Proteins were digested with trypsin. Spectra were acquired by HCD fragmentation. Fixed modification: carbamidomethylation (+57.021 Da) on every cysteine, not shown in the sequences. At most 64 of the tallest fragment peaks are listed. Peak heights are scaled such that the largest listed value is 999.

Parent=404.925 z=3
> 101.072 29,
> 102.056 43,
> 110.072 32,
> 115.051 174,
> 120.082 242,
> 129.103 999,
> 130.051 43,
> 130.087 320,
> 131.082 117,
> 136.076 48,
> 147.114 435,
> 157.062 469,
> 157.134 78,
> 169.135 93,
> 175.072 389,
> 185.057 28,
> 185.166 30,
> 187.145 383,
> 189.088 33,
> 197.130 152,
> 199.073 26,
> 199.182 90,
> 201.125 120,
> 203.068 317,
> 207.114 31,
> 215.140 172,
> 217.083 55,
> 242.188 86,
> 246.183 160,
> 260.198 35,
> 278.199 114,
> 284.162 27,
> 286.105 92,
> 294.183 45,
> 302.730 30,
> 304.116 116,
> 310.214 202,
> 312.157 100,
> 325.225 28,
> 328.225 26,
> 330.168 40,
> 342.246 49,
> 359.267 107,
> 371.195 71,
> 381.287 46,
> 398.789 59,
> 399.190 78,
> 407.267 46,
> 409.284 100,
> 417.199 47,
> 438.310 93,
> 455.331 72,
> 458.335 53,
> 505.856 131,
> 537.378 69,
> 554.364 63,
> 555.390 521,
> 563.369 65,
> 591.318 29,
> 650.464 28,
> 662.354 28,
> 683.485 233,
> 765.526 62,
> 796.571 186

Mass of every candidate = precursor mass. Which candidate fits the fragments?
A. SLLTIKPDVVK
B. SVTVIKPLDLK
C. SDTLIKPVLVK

It's C: SDTLIKPVLVK. How many b and y ions does each candidate match? 4 for A, 3 for B and 16 for C.

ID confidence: secure
Fragment annotation: y1-H2O 129.10, y1-NH3 130.09, y1 147.11, internal-PV-CO 169.14, a2 175.07, b2-H2O 185.06, internal-TL-CO 187.15, internal-DT-CO 189.09, internal-PV 197.13, internal-DT-H2O 199.07, b2 203.07, internal-TL 215.14, internal-DT 217.08, internal-IK 242.19, y2 246.18, y5 2+ 278.20, b3-H2O 286.11, b3 304.12, internal-PVL 310.21, internal-DTL-H2O 312.16, internal-KPV 325.23, internal-TLI 328.23, internal-DTL 330.17, y6 2+ 342.25, y3 359.27, y7 2+ 398.79, b4-H2O 399.19, internal-PVLV 409.28, b4 417.20, internal-IKPV 438.31, y8 2+ 455.33, y4 458.34, y9 2+ 505.86, y10-H2O 2+ 554.36, y5 555.39, y10 2+ 563.37, y6 683.49, y7 796.57